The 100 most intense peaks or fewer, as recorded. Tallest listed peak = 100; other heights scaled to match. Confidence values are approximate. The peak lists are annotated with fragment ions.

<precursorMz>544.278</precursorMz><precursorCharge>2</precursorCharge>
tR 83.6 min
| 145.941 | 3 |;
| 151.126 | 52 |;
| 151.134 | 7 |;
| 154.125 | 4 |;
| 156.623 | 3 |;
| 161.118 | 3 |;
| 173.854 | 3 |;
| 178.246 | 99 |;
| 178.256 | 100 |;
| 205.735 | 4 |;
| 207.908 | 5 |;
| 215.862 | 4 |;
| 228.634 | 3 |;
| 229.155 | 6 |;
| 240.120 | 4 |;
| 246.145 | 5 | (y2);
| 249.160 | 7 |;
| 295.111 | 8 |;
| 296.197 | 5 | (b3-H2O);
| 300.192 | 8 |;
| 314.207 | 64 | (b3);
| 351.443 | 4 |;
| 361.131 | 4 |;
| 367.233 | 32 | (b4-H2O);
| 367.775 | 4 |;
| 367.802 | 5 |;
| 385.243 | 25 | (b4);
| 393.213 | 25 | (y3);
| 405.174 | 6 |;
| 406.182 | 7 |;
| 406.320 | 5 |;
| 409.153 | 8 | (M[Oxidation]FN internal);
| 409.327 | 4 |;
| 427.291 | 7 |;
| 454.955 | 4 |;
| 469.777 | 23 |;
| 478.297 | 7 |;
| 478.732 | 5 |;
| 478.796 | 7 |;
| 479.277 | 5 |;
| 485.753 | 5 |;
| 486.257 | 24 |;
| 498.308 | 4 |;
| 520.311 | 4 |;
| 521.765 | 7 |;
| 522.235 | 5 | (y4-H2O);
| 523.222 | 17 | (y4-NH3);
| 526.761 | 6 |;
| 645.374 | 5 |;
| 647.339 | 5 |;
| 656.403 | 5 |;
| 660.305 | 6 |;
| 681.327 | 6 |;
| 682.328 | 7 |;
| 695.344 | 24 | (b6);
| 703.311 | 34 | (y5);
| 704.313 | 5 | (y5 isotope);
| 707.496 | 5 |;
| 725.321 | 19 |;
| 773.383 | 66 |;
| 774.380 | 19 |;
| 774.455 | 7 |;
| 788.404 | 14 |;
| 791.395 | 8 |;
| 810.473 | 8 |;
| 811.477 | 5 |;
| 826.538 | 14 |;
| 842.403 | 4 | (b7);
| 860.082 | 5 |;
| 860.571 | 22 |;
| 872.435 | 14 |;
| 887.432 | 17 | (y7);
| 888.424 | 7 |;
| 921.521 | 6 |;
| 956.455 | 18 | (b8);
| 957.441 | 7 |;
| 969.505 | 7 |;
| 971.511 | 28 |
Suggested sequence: SILAYM[Oxidation]FNL
Certainty: 99%
Modified residues: oxidation on M6; Theoretical neutral mass: 1086.5420 Da; Source protein: Exportin-1 (XPO1, O14980); Protein positions: 944-952; Protein's organism: Homo sapiens; Precursor neutral mass: 1086.541 Da; Order not fixed by the main ion series: S1-I2, Y5-M6

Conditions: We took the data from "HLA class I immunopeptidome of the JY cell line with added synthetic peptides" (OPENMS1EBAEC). The sample comes from Homo sapiens. Experimental condition: strain: JY cell line. These peptides were analyzed without prior protease digestion. Precursor fragmentation: CID.